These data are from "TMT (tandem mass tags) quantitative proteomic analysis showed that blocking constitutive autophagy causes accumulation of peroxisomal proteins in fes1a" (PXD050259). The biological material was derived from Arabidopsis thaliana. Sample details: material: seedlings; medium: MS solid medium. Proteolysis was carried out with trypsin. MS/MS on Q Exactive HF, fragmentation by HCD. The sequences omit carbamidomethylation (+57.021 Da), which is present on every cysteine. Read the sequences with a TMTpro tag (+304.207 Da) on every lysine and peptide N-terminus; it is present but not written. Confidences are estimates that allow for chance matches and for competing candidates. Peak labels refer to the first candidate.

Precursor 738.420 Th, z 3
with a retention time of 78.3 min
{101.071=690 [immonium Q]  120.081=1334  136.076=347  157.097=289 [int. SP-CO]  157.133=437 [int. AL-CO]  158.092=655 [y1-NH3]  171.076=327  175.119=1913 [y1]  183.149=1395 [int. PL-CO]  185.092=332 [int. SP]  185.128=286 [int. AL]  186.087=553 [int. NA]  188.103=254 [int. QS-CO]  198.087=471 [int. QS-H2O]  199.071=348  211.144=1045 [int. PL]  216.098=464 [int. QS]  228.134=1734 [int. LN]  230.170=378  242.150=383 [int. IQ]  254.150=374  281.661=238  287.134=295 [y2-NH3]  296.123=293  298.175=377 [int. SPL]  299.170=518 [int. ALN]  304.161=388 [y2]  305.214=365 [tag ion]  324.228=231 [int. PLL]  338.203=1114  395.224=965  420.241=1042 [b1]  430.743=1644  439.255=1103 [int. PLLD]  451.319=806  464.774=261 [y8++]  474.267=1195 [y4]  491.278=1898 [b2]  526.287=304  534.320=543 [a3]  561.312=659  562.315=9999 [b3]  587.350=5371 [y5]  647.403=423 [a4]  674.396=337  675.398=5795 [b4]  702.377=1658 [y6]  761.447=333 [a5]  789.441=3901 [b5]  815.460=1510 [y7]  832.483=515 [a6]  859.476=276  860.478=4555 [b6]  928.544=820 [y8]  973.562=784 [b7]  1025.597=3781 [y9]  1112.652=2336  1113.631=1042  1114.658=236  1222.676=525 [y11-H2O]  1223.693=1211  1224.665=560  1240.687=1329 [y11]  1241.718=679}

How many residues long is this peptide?
The peptide has 18 residues.

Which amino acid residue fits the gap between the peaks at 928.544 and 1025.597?
The interval measures 97.053 and matches proline (P), residue mass 97.053.

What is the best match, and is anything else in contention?
DAALNAIQSPLLDIGIER
Chance of being right: 0.99
Also possible: n/a

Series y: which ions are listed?
y1, y2, y4, y5, y6, y7, y8, y9 and y11.